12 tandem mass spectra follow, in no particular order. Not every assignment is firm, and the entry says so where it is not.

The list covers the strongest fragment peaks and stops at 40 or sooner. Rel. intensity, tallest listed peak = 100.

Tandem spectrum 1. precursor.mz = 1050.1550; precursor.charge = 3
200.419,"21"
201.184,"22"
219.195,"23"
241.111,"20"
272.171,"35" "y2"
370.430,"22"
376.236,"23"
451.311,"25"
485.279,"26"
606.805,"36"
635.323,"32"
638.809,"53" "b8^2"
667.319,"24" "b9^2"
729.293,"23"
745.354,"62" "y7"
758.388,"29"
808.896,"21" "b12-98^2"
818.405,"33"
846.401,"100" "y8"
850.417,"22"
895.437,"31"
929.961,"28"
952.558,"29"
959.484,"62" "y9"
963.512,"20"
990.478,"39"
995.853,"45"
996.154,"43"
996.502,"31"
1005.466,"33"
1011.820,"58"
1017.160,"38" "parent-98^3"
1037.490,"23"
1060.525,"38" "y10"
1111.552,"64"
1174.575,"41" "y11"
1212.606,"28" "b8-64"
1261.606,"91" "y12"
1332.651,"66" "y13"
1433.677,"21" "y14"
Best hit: [+304.2054]-TRPM[+15.9949]PEEDGIST[+79.9663]TASNTLTNNSSAPR picked at isotope +1
Posterior probability: 45%
Not ruled out: [+304.2054]-TRPM[+15.9949]PEEDGIS[+79.9663]TTASNTLTNNSSAPR picked at isotope +1 [40%]
The site of the modification is ambiguous.
Source protein: Uncharacterized protein (PTTT1_LOCUS32955, A0A8J9TGE7) | Position in protein: 403-428

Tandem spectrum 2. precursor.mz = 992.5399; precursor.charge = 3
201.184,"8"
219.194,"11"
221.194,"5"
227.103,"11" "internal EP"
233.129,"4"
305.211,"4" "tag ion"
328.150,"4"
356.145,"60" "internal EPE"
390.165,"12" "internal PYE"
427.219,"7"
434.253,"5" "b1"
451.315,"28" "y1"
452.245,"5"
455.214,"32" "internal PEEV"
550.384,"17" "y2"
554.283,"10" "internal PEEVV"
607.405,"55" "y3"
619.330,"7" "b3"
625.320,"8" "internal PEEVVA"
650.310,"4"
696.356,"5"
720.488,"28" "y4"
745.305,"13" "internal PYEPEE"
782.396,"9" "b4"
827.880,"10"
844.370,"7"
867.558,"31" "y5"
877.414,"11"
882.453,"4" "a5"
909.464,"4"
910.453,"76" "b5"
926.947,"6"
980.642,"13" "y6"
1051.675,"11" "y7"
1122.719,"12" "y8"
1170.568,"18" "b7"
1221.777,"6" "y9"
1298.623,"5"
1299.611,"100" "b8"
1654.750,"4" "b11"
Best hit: [+304.2054]-Q[+0.9840]GQYQPYEPEEVVAALFIGVK[+304.2054] picked at isotope +1
Posterior probability: 85%
Not ruled out: [+304.2054]-QGQ[+0.9840]YQPYEPEEVVAALFIGVK[+304.2054] picked at isotope +1 [5%]
Mods: an iTRAQ 8-plex tag on the N-terminus, deamidation on Q1 and an iTRAQ 8-plex tag on K21 | Calculated monoisotopic mass: 2973.5949 Da | Residues the ladder does not order: G2-Q3, P6-Y7, P9-E11

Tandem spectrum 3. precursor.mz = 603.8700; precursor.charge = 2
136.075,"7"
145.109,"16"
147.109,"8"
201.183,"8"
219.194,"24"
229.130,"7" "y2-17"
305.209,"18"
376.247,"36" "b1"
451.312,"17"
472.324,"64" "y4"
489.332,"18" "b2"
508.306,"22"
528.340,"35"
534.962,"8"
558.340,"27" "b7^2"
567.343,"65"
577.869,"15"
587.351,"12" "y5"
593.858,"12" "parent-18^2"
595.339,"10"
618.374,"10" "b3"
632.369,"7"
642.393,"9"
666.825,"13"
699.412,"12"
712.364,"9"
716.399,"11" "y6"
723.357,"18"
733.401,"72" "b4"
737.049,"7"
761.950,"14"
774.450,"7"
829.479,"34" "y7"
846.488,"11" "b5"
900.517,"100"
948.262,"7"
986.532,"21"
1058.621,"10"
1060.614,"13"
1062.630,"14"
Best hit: [+304.2054]-ALEDLLRA picked at isotope +2
Posterior probability: 99%
Mods: an iTRAQ 8-plex tag on the N-terminus | Calculated monoisotopic mass: 1203.7130 Da | Source protein: Beta-adaptin appendage C-terminal subdomain domain-containing protein (PtAP1/2beta, B7S4C6) | Position in protein: 883-890 | Residues the ladder does not order: L6-R7

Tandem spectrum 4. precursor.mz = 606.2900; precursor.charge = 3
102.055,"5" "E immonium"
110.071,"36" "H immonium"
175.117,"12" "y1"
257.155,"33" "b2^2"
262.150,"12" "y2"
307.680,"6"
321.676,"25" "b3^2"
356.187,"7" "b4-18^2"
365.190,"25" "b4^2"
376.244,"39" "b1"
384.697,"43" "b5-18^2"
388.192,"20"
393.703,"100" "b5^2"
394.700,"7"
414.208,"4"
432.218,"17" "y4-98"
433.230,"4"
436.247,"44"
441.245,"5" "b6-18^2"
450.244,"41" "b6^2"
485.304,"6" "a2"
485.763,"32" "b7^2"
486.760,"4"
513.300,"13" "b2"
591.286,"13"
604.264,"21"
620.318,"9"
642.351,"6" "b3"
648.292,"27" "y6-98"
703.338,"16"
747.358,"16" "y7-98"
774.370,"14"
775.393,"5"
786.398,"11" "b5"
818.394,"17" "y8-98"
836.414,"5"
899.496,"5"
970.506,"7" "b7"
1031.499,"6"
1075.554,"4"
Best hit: [+304.2054]-AHESGLAVTDTS[+79.9663]SR picked at isotope +2
Posterior probability: 60%
Not ruled out: [+304.2054]-AHESGLAVTDT[+79.9663]SSR picked at isotope +2 [25%]; [+304.2054]-AHESGLAVTDTSS[+79.9663]R picked at isotope +2 [10%]
The site of the modification is ambiguous.
Source protein: Oxidation resistance protein 1 (PHATR_33623, B5Y5T7) | Position in protein: 197-210

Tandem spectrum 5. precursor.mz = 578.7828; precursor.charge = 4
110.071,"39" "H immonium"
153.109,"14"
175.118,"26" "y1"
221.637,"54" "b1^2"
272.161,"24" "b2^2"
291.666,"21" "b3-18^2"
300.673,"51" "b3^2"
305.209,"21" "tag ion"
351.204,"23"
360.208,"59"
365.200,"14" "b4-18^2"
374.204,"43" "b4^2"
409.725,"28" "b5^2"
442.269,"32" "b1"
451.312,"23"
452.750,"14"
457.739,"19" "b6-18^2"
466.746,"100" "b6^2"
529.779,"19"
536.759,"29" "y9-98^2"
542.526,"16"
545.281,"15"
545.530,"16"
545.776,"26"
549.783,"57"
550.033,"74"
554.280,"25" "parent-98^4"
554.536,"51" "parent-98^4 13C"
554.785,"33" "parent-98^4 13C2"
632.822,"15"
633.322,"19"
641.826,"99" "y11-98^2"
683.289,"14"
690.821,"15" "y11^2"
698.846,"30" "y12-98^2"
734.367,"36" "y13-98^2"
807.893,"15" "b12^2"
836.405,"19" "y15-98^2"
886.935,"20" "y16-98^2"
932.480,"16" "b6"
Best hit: [+304.2054]-HTGFANPLNN[+0.9840]QDS[+79.9663]SLRR
Posterior probability: 35%
Not ruled out: [+304.2054]-HTGFANPLN[+0.9840]NQDS[+79.9663]SLRR [15%]; [+304.2054]-HTGFANPLNNQ[+0.9840]DS[+79.9663]SLRR [10%]; anything else [40%]

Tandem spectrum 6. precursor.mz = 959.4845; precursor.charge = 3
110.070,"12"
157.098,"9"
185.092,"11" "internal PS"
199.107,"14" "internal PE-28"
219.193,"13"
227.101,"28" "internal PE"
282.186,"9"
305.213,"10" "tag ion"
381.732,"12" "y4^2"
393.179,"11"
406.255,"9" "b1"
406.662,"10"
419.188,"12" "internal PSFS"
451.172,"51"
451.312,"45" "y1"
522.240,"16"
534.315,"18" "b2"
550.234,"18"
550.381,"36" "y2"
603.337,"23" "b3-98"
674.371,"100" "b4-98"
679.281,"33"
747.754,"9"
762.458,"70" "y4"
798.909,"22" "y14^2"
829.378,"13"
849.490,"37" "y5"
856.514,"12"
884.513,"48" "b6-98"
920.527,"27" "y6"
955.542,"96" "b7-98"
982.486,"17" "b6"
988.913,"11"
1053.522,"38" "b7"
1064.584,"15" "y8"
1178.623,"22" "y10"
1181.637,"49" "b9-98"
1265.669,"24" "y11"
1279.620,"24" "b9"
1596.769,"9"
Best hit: [+304.2054]-TQS[+79.9663]APIAPEPSFSGGGSASPDVK[+304.2054] picked at isotope +1
Posterior probability: 99%
Mods: an iTRAQ 8-plex tag on the N-terminus, phosphorylation on S3 and an iTRAQ 8-plex tag on K23 | Calculated monoisotopic mass: 2874.4262 Da | Source protein: Chloride channel protein (PHATRDRAFT_47784, B7G4W5) | Position in protein: 1153-1175 | Residues the ladder does not order: S3-I6, P8-E9, P10-F12, G16-S17, P20-D21

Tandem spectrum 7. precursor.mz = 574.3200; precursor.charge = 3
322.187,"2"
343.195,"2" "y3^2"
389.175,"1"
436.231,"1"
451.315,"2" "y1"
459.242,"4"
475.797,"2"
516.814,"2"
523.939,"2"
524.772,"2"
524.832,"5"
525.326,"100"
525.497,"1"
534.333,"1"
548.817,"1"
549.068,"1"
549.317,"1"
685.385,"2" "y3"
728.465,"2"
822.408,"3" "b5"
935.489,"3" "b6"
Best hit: [+304.2054]-ETTEGLVSM[+15.9949]K[+304.2054] picked at isotope +2
Posterior probability: 65%
Not ruled out: anything else [35%]

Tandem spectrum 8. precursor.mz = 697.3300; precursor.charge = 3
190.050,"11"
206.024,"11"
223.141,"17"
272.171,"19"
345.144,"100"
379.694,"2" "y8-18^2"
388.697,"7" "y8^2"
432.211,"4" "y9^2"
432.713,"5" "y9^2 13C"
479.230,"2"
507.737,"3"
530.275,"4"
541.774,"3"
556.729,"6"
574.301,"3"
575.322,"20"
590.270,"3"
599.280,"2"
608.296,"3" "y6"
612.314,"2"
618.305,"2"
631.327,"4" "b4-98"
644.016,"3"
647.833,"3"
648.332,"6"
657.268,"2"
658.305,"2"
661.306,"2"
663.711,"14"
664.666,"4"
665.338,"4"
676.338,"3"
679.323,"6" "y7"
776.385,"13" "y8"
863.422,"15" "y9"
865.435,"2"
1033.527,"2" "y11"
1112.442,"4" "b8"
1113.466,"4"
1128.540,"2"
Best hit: [+304.2054]-DAAS[+79.9663]PDNGISPASTSSAR picked at isotope +2
Posterior probability: 90%
Mods: an iTRAQ 8-plex tag on the N-terminus and phosphorylation on S4 | Calculated monoisotopic mass: 2086.9475 Da | Source protein: non-specific serine/threonine protein kinase (PHATRDRAFT_46310, B7G0S8) | Position in protein: 595-612 | Residues the ladder does not order: D1-N7, S13-R18

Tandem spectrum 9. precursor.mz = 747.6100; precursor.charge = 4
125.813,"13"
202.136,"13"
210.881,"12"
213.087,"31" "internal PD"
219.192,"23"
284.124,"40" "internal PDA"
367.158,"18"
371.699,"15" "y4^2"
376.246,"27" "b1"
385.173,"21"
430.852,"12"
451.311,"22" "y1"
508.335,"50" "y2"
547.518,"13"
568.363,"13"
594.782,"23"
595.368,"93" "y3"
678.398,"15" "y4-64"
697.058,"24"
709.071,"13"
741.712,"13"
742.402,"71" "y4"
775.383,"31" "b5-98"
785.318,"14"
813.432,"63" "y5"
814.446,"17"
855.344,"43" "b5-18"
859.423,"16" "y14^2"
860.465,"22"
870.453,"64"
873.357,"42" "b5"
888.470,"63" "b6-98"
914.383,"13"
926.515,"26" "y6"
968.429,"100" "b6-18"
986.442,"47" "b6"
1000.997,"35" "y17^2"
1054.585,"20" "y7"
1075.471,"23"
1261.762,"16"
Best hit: [+304.2054]-AQS[+79.9663]DSIPDATSGMSSLQLAM[+15.9949]SGK[+304.2054] picked at isotope +1
Posterior probability: 90%
Mods: an iTRAQ 8-plex tag on the N-terminus, phosphorylation on S3, oxidation on M20 and an iTRAQ 8-plex tag on K23 | Calculated monoisotopic mass: 2985.4286 Da | Source protein: Uncharacterized protein (PHATRDRAFT_44298, B7FTM0) | Position in protein: 1503-1525 | Residues the ladder does not order: Q2-S5, P7-A9, T10-L16

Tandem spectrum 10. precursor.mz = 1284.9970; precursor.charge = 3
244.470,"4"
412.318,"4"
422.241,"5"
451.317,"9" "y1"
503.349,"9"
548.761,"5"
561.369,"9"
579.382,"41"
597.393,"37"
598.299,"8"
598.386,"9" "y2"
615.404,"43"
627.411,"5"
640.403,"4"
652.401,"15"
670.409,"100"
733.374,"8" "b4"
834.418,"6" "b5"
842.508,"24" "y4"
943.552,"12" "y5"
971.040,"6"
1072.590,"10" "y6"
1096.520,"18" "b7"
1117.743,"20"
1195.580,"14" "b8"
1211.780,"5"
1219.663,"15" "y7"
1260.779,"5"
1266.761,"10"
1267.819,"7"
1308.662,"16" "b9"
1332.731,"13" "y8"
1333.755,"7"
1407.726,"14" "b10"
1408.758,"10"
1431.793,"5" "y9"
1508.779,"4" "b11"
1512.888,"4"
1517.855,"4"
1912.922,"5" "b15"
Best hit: [+304.2054]-ANQDTFDVIVTDSSDPVGPASVLFETPFFK[+304.2054] picked at isotope +1
Posterior probability: 99%
Mods: an iTRAQ 8-plex tag on the N-terminus and an iTRAQ 8-plex tag on K30 | Calculated monoisotopic mass: 3850.9767 Da | Source protein: Spermine/spermidine synthase (PHATRDRAFT_55177, B7GDS3) | Position in protein: 164-193 | Residues the ladder does not order: A1-D4, F6-D7, D12-D15, P16-S21, P27-F28

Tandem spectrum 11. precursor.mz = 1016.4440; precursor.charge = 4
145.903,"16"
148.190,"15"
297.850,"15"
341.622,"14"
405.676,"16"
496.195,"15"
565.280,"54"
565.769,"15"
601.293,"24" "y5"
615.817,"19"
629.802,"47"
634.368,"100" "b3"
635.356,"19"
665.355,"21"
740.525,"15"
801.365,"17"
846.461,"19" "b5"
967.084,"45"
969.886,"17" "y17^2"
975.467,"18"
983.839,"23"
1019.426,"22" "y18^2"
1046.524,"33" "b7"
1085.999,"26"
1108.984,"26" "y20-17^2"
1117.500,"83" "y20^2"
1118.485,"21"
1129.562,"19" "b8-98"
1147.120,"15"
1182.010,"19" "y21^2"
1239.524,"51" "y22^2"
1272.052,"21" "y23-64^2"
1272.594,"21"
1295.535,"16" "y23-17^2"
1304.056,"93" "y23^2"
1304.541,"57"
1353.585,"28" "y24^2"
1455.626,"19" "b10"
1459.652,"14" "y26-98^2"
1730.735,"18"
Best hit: [+304.2054]-SLEPDEAT[+79.9663]EVEDEPVVATESREDM[+15.9949]DATDEPEAR picked at isotope +1
Posterior probability: 90%
Mods: an iTRAQ 8-plex tag on the N-terminus, phosphorylation on T8 and oxidation on M24 | Calculated monoisotopic mass: 4060.7411 Da | Source protein: ENTH domain-containing protein (PTTT1_LOCUS24079, A0A8J9S9L4) | Position in protein: 541-573 | Residues the ladder does not order: S1-E3, P4-D5, E6-A7, T8-E9, P14-V15, A17-D28, E29-R33

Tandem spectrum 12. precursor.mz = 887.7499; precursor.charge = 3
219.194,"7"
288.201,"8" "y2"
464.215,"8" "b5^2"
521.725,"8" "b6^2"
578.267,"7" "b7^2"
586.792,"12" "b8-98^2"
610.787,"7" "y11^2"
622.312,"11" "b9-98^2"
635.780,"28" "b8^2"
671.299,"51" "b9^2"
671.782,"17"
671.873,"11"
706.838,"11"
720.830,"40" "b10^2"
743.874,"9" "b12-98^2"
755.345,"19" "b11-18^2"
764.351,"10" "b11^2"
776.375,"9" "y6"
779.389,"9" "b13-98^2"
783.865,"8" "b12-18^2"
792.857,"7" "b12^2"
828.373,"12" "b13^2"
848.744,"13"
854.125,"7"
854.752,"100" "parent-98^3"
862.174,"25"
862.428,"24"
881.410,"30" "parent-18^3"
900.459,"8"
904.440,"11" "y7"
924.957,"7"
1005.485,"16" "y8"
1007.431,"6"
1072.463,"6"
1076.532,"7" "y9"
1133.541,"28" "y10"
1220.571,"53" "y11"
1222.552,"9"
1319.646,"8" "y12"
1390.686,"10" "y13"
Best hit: [+304.2054]-RS[+79.9663]PSDDLDAVSGATQEETELR picked at isotope +1
Posterior probability: 70%
Not ruled out: [+304.2054]-RSPS[+79.9663]DDLDAVSGATQEETELR picked at isotope +1 [25%]
The site of the modification is ambiguous.
Source protein: Kinesin-like protein (PTTT1_LOCUS35317, A0A8J9X4J3) | Position in protein: 450-470

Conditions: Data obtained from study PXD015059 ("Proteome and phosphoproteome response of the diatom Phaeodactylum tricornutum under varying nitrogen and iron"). The sample comes from Phaeodactylum tricornutum. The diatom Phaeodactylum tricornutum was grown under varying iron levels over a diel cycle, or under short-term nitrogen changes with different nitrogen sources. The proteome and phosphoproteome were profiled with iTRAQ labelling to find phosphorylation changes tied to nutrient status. The peptides result from digestion with trypsin. Measurements were performed with LTQ Orbitrap Velos as the instrument.